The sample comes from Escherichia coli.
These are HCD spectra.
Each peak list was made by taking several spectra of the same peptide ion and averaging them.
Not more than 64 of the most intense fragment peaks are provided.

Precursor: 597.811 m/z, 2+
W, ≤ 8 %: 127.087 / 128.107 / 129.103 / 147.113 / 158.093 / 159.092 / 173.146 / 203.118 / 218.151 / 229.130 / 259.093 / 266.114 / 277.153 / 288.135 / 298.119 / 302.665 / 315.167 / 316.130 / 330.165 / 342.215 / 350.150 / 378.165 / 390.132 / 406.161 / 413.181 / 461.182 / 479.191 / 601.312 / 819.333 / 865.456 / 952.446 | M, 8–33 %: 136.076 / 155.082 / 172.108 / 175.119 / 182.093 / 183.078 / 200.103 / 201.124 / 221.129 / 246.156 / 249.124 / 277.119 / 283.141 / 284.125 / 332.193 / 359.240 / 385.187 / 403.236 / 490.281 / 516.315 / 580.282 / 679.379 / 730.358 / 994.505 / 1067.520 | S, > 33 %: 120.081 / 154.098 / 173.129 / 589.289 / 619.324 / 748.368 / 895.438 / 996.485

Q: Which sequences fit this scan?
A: TVEWYLANAK, probability 99%

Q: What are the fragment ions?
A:
ion	m/z
a2	173.129
b2	201.124
y4	403.236
y6	679.379
Imm-Y	136.076
y5	516.315
y3	332.193
y8	994.505
y1-H2O	129.103
Imm-W	159.092
y7	865.456
y2	218.151
y1	147.113
y3-NH3	315.167
internal-EWY-H2O	461.182
b3	330.165
internal-EWY	479.191

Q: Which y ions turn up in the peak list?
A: y1, y2, y3, y4, y5, y6, y7 and y8.

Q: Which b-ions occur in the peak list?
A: b2 and b3.

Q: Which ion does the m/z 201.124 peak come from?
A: The ion b2 gives the peak at m/z 201.124; it corresponds to the first 2 residues (TV), charge 1+.